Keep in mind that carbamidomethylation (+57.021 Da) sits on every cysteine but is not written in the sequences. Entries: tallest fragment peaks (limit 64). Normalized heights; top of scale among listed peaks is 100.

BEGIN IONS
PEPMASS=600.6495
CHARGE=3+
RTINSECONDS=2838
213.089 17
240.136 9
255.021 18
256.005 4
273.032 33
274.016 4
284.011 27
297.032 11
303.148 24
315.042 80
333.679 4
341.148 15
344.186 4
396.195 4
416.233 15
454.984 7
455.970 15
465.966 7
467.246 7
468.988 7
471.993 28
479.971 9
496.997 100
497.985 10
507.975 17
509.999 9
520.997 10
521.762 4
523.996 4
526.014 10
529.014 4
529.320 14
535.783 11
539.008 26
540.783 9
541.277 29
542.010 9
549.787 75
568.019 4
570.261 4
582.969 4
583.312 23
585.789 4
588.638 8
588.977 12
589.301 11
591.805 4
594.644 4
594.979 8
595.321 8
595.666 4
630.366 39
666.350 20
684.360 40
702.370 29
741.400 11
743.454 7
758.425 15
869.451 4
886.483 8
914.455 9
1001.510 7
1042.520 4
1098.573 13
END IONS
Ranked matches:
#1 EKTELTPDQQTLLHF	99%
Elemental formula: C80H126N20O27
Calculated mass: 1798.9101 Da
Explained intensity: 44%
Protein: Bile acid receptor (NR1H4, Q96RI1)
Taxon: Homo sapiens
Annotation: 303.15 is y2+; 416.23 is y3+; 529.32 is y4+; 630.37 is y5+; 758.43 is y6+; 886.48 is y7+; 1001.51 is y8+; 1098.57 is y9+; 549.79 is y9++; 702.37 is b6+; 914.46 is b8+; 1042.52 is b9+; 521.76 is b9++; 585.79 is b10++; 741.40 is y6-NH3+; 869.45 is y7-NH3+; 540.78 is y9-H2O++; 541.28 is y9-NH3++; 591.81 is y10-NH3++; 240.14 is b2-H2O+; 583.31 is b5-H2O+; 684.36 is b6-H2O+; 594.64 is precursor-H2O+++; 594.98 is precursor-NH3+++; 213.09 is internal PD; 341.15 is internal PDQ; 344.19 is internal TEL

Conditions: Sampled organism(s): Homo sapiens. Fragmentation method: HCD.